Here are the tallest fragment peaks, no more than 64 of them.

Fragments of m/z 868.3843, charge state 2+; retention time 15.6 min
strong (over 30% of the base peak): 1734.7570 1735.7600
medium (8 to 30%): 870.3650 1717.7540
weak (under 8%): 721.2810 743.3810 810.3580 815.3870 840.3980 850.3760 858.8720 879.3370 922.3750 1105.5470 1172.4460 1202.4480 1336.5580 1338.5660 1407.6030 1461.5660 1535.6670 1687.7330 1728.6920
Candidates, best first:
1. EAGAAPEASANPEAVAEK, carrying an aluminium ion in place of three protons (+23.958 Da) at an undetermined site	40%
2. other	60%
Precursor neutral mass: 1734.754 Da
Fragment ions: y7 743.38 | y16 1535.67 | b8 721.28 | b10 879.34 | y8-NH3 840.40 | b13-NH3 1202.45 | precursor 1735.76

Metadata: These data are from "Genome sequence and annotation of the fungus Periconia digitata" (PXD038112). Species of origin: Periconia digitata. Conditions of this sample: strain: Y3 (CNCM I-4278); material: mycelium. The sample was digested using trypsin. Instrument: timsTOF Pro.